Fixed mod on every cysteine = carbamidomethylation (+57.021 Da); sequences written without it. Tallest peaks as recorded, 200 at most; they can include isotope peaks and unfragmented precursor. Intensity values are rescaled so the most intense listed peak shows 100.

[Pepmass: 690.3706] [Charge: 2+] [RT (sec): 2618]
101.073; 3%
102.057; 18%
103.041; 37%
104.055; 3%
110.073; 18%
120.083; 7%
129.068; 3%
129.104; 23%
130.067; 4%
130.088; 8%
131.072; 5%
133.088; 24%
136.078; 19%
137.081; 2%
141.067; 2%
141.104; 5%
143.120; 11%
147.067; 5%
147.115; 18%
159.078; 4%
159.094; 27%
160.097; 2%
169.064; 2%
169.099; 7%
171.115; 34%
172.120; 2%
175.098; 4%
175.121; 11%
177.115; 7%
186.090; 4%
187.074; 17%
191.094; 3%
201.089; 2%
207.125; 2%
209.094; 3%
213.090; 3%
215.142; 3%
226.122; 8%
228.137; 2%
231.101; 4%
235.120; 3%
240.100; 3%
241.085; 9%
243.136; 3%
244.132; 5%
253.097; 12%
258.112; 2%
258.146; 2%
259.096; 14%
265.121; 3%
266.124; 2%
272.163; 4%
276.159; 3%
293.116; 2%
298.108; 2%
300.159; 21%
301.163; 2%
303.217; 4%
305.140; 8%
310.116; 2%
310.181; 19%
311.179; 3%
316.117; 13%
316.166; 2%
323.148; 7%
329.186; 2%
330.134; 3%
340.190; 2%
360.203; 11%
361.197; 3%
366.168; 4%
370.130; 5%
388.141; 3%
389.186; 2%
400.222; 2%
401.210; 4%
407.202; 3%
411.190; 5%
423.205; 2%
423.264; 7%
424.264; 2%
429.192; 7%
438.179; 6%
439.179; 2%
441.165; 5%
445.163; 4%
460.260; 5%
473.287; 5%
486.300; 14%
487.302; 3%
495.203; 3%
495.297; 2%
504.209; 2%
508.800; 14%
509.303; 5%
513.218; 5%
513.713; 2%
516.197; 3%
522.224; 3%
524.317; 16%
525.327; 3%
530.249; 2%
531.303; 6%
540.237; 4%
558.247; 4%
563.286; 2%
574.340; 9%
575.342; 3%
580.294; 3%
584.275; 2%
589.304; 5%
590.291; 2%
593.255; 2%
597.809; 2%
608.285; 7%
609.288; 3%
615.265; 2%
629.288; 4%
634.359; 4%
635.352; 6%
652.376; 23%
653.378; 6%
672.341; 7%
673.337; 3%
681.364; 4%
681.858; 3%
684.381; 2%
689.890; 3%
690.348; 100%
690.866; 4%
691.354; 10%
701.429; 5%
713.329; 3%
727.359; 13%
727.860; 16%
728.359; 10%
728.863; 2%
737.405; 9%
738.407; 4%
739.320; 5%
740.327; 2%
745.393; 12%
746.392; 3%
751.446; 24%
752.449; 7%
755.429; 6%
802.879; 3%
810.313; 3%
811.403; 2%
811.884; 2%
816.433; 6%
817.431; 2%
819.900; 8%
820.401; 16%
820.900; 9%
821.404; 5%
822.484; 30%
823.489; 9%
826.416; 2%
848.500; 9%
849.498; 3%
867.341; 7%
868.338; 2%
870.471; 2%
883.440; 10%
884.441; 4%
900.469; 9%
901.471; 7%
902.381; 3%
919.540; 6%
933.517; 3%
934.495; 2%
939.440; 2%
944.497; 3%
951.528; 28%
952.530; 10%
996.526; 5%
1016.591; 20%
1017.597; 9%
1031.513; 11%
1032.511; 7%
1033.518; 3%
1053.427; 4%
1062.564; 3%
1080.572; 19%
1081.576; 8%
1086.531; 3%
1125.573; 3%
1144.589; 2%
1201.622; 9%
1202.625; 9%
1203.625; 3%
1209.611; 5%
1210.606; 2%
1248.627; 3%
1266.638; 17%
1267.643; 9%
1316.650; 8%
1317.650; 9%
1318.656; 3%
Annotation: 147.115 [y1+ +K], 310.181 [y2+ +Y], 423.264 [y3+ +L], 524.317 [y4+ +T], 652.376 [y5+ +Q], 751.446 [y6+ +V], 822.484 [y7+ +A], 951.528 [y8+ +E], 1080.572 [y9+ +E], 1209.611 [y10+ +E], 1266.638 [y11+ +G], 171.115 [b2+ +LG], 300.159 [b3+ +E], 558.247 [b5+ +EE], 629.288 [b6+ +A], 129.104 [y1-H2O+], 130.088 [y1-NH3+], 634.359 [y5-H2O+], 635.352 [y5-NH3+], 933.517 [y8-H2O+], 934.495 [y8-NH3+], 1062.564 [y9-H2O+], 1248.627 [y11-H2O+], 411.190 [b4-H2O+], 540.237 [b5-H2O+], 143.120 [a2+], 272.163 [a3+], 530.249 [a5+], 681.364 [parent-H2O++], 298.108 [internal-GEE-H2O], 316.117 [internal-GEE], 329.186 [internal-VQT], 330.134 [internal-EEA], 370.130 [internal-EEE-H2O], 388.141 [internal-EEE], 400.222 [internal-AVQT], 445.163 [internal-GEEE], 101.073 [Imm-Q], 102.057 [Imm-E], 136.078 [Imm-Y], 137.081 [Imm-Y iso1], 172.120 [b2+ iso1], 301.163 [b3+ iso1], 424.264 [y3+ iso1], 653.378 [y5+ iso1], 752.449 [y6+ iso1], 823.489 [y7+ iso1], 952.530 [y8+ iso1], 1081.576 [y9+ iso1], 1210.606 [y10+ iso1], 1267.643 [y11+ iso1]
Hits:
1. LGEEEAVQTLYK, probability 0.90
Calculated mass: 1378.6980 Da
Bonds covered: 11 of 11
Observed mass: 1378.727 Da
Residues the ladder does not order: none
Likely co-fragmented peptide: RPNTDELGLEQAGVEVGER, charge 3, m/z 690.36; its peaks: 175.121 [y1+], 460.260 [y4+], 589.304 [y5+], 713.329 [b6+], 745.393 [y7+], 816.433 [y8+], 826.416 [b7+], 883.440 [b8+], 944.497 [y9+], 996.526 [b9+], 1125.573 [b10+]

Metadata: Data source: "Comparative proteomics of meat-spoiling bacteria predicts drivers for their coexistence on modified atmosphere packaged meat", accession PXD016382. Recorded for this sample: material: bacterial cells; medium: meat simulation medium; time: exponential growth phase. Peptides were generated by digestion with trypsin. Instrument and fragmentation method: Q Exactive HF-X, HCD.